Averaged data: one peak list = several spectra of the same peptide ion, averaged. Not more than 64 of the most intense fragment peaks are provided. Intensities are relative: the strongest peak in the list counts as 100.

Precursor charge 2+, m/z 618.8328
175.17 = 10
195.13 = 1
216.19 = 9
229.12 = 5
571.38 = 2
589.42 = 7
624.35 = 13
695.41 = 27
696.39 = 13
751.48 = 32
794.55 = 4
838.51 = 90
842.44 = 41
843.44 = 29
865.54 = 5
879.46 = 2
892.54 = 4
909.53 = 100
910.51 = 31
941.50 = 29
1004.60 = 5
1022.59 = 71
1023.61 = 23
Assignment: TLLASYSQTPR (99%)
Modified residues: none; Formula: C54H89N15O18; Share of listed intensity explained: 67%
Assignments:
175.17 = 10 <y1>
195.13 = 1 <unknown>
216.19 = 9 <unknown>
229.12 = 5 <unknown>
571.38 = 2 <y5-NH3>
589.42 = 7 <unknown>
624.35 = 13 <unknown>
695.41 = 27 <unknown>
696.39 = 13 <unknown>
751.48 = 32 <y6>
794.55 = 4 <unknown>
838.51 = 90 <y7>
842.44 = 41 <unknown>
843.44 = 29 <unknown>
865.54 = 5 <unknown>
879.46 = 2 <unknown>
892.54 = 4 <y8-NH3>
909.53 = 100 <y8>
910.51 = 31 <y8 isotope>
941.50 = 29 <unknown>
1004.60 = 5 <y9-H2O>
1022.59 = 71 <y9>
1023.61 = 23 <y9 isotope>

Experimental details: Species: Zea mays. MS/MS fragmentation: HCD. The fragment scans are low resolution (about ±0.5 m/z).